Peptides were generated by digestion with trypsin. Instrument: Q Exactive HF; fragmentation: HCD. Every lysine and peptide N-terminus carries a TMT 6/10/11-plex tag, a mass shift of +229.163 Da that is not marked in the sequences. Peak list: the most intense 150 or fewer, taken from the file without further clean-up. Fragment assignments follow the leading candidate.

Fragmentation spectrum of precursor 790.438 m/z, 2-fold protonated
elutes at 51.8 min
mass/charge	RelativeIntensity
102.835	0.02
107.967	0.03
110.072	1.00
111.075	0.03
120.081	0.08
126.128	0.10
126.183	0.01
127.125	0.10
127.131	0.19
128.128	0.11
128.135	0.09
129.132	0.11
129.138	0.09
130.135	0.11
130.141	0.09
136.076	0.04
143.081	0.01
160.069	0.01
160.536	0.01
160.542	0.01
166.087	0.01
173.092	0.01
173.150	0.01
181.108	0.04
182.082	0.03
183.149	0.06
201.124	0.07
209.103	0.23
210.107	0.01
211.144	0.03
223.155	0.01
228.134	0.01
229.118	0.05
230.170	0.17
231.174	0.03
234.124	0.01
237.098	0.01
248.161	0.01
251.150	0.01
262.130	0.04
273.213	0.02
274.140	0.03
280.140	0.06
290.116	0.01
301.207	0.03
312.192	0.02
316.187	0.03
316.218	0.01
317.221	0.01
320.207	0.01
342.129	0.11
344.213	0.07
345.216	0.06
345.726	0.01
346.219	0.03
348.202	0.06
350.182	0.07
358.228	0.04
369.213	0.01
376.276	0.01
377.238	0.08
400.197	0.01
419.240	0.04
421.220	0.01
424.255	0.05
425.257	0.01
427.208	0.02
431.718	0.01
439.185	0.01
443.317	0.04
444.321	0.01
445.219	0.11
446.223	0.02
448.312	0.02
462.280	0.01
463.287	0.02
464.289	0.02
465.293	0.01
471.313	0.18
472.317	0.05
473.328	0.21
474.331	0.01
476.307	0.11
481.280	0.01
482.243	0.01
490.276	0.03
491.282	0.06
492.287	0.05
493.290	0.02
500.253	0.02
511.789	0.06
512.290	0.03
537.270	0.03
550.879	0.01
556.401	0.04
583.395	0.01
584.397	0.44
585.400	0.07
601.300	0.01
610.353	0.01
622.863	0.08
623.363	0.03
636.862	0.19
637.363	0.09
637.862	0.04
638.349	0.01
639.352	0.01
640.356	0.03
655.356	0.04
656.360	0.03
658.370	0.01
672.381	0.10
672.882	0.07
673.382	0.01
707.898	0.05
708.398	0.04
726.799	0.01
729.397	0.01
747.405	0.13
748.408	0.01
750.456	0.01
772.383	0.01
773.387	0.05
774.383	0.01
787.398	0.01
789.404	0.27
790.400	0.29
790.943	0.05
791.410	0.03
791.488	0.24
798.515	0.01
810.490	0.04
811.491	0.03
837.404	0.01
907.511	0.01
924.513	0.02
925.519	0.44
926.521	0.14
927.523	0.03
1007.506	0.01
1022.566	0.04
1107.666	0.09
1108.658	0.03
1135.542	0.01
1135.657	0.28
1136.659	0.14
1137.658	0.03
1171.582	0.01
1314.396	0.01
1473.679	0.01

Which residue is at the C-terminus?
F = phenylalanine.

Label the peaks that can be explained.
110.072: H immonium
584.397: b4+
925.519: b7+
1135.657: b9+
209.103: internal-HA
127.131: reporter ion
636.862: b10++
471.313: b3+
230.170: intact tag
926.521: b7+ isotope
1136.659: b9+ isotope
342.129: internal-PED
130.135: reporter ion
129.132: reporter ion
128.128: reporter ion
445.219: y4+
127.125: reporter ion
672.381: b11++
126.128: reporter ion
130.141: reporter ion
129.138: reporter ion
637.363: b10++ isotope
1107.666: a9+
128.135: reporter ion
120.081: F immonium
585.400: b4+ isotope
672.882: b11++ isotope
348.202: internal-PLH
183.149: internal-LP-CO
280.140: internal-HAA
707.898: b12++
472.317: b3+ isotope
810.490: b6+
655.356: y6+
181.108: internal-HA-CO
419.240: internal-PLHA
1022.566: b8+
358.228: b2+
637.862: b10++ 2nd isotope
708.398: b12++ isotope
556.401: a4+
443.317: a3+
927.523: b7+ 2nd isotope
111.075: H immonium isotope
301.207: b1+
211.144: internal-LP
1137.658: b9+ 2nd isotope
656.360: y6+ isotope
490.276: internal-PLHAA
231.174: intact tag isotope
811.491: b6+ isotope
427.208: y4-H2O+
273.213: a1+
446.223: y4+ isotope
907.511: b7-H2O+
673.382: b11++ 2nd isotope
143.081: internal-AA
251.150: internal-LH
166.087: y1+
210.107: internal-HA isotope
223.155: internal-LH-CO
439.185: internal-PEDP
444.321: a3+ isotope

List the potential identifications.
AGLLPEDPLHAAF, probability 0.99

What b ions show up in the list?
b1, b2, b3, b4, b6, b7, b8, b9, b10, b11 and b12.

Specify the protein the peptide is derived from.
glutathione transferase (PGDS, I6LWU2), residues 75 to 87.

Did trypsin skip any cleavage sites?
Missed cleavages: none.

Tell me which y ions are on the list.
y1, y4 and y6.